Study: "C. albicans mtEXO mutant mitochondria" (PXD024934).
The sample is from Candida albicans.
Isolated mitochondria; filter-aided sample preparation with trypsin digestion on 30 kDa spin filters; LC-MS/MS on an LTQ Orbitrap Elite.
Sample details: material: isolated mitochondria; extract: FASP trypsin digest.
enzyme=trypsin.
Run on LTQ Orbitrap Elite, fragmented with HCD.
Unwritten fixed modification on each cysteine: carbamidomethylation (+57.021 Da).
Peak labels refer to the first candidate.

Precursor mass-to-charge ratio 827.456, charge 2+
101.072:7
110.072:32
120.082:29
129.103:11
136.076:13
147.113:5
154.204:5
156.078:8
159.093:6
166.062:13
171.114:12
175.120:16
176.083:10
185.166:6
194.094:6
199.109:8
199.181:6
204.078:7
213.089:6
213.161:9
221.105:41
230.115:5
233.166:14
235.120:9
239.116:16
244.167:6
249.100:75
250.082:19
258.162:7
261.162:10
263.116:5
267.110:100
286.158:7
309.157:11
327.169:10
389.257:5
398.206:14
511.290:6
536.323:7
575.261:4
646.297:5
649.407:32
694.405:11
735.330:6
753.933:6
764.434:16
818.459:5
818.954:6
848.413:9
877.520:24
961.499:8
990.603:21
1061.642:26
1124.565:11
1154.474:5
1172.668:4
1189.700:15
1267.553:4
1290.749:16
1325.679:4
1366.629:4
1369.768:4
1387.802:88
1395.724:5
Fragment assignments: 175.120 -> y1 +R, 389.257 -> y3 +TI, 536.323 -> y4 +F, 649.407 -> y5 +L, 764.434 -> y6 +D, 877.520 -> y7 +L, 990.603 -> y8 +L, 1061.642 -> y9 +A, 1189.700 -> y10 +Q, 1290.749 -> y11 +T, 1387.802 -> y12 +P, 694.405 -> y12^2, 267.110 -> b2 +EH, 1172.668 -> y10-NH3, 753.933 -> y13-H2O^2, 249.100 -> b2-H2O, 575.261 -> b5-H2O, 646.297 -> b6-H2O, 239.116 -> a2, 818.459 -> precursor-H2O^2, 171.114 -> int PT-CO, 199.109 -> int PT, 230.115 -> int TQ, 235.120 -> int HP, 309.157 -> int PTQ-H2O, 327.169 -> int PTQ, 398.206 -> int PTQA, 511.290 -> int PTQAL, 101.072 -> Imm-Q, 110.072 -> Imm-H, 120.082 -> Imm-F, 818.954 -> precursor-H2O^2 M+1
Assignment: EHPTQALLDLFTIR
Certainty: very strong
Lower-ranked matches: none in contention
Modified residues: none
Elemental formula: C75H120N20O22
Bond coverage: 11 of 13
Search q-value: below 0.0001
Protein: Pyrimidine-specific carbamoyl phosphate synthase-aspartate carbamoyl transferase (URA2, A0A1D8PTD1)
Measured neutral mass: 1652.897 Da
Order not fixed by the main ion series: E1-H2, T12-I13
Looks chimeric with: FLASLYILTSEEGGR (2+, m/z 828.44): 261.162 -> b2, 735.330 -> y7, 848.413 -> y8, 961.499 -> y9, 1124.565 -> y10, 1395.724 -> y13